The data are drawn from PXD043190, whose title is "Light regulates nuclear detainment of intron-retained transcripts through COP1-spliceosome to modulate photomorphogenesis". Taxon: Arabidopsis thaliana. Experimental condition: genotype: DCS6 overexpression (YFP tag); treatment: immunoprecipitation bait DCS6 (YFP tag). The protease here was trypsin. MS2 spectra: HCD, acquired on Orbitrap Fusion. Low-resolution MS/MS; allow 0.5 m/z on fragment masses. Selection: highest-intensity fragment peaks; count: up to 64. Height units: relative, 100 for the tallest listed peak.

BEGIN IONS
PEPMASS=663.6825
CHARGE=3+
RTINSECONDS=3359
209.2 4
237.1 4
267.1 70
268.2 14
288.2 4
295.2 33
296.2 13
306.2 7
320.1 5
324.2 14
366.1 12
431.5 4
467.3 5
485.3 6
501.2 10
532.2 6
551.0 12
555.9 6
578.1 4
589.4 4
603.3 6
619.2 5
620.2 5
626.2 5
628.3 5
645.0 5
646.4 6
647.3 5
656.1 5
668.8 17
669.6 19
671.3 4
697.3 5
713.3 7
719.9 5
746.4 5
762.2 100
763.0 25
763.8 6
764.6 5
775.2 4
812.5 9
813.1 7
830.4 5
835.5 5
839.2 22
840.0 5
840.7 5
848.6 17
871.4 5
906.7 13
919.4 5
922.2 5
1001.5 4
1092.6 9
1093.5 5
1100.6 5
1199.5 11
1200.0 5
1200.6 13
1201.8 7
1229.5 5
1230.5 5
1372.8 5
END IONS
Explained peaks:
267.1: a(2)
295.2: b(2)
306.2: y(3)-H2O
324.2: y(3)
366.1: b(3)
467.3: b(4)
713.3: y(14)^2
746.4: y(7)-H2O
762.2: y(15)^2
812.5: y(16)^2
835.5: y(8)
839.2: y(17)-H2O^2
1092.6: y(11)
1093.5: y(11) M+1
1229.5: y(12)
Proposed sequence: FFATPPVHGSLANQVVHPA
ID confidence: very high, 99%
Other candidates: none found
Modified residues: none
Molecular formula: C93H137N25O24
Precursor mass error: -0.6 ppm
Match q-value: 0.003
Species: Arabidopsis thaliana
Termini: one end was not made by the enzyme